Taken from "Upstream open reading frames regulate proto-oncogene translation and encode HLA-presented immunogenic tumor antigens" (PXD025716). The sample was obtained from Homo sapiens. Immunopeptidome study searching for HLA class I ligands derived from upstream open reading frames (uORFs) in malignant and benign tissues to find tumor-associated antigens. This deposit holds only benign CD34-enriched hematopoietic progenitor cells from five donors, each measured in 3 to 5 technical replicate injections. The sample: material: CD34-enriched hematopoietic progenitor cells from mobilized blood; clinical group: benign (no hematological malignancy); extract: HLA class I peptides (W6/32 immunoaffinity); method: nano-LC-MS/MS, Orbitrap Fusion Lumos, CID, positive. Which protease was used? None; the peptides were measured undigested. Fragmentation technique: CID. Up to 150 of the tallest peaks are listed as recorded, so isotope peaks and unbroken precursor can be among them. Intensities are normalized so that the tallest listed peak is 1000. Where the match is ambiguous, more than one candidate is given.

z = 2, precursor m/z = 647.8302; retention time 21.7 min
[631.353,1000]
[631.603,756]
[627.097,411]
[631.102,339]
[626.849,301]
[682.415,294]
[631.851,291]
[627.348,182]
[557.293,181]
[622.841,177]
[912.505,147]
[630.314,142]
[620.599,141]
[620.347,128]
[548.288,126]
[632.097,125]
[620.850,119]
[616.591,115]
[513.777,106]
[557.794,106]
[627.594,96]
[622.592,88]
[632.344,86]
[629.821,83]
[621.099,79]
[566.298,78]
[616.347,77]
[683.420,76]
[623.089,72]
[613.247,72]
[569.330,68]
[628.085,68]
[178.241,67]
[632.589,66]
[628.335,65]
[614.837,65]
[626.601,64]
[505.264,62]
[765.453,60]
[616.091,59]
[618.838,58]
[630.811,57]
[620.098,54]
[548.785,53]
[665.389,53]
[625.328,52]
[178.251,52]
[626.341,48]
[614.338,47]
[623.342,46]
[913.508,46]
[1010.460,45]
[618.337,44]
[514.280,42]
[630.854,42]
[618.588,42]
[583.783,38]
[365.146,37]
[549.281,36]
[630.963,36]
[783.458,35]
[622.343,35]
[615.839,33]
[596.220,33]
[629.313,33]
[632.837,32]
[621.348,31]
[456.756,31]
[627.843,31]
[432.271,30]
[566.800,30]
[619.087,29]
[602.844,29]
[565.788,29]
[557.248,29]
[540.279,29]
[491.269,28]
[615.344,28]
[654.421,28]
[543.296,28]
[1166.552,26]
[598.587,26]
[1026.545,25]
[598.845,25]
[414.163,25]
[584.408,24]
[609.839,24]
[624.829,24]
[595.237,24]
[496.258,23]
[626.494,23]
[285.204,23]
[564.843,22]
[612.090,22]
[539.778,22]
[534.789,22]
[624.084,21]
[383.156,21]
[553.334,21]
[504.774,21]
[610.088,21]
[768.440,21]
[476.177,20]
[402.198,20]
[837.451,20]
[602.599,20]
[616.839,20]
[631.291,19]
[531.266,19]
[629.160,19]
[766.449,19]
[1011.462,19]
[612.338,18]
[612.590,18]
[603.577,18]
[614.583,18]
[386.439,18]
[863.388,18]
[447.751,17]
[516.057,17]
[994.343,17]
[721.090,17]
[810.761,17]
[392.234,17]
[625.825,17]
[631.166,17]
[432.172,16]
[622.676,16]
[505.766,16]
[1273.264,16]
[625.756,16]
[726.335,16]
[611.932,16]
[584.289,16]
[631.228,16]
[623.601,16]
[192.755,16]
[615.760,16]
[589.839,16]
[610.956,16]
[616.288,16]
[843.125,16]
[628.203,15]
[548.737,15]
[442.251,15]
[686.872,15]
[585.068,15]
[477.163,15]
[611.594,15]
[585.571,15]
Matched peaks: [(383.16, "y3 +NSY"), (613.25, "y5 +TE"), (726.34, "y6 +I"), (863.39, "y7 +H"), (1010.46, "y8 +F"), (1166.55, "y9 +R"), (583.78, "y9^2"), (285.20, "b2 +KR"), (432.27, "b3 +F"), (569.33, "b4 +H"), (682.42, "b5 +I"), (783.46, "b6 +T"), (392.23, "b6^2"), (912.51, "b7 +E"), (456.76, "b7^2"), (1026.55, "b8 +N"), (513.78, "b8^2"), (557.29, "b9^2 +S"), (365.15, "y3-18"), (595.24, "y5-18"), (596.22, "y5-17"), (665.39, "b5-17"), (765.45, "b6-18"), (447.75, "b7-18^2"), (504.77, "b8-18^2"), (505.26, "b8-17^2"), (548.29, "b9-18^2"), (654.42, "a5"), (432.17, "int(TENS)"), (505.77, "b8-17^2+i"), (514.28, "b8^2+i"), (548.79, "b9-18^2+i"), (557.79, "b9^2+i"), (584.29, "y9^2+i"), (683.42, "b5+i"), (913.51, "b7+i"), (1011.46, "y8+i")]
Candidate: KRFHITENSY, probability 99%
Formula: C58H87N17O17
Theoretical neutral mass: 1293.6466 Da
Error: -0.6 ppm
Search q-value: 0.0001
Measured neutral mass: 1293.646 Da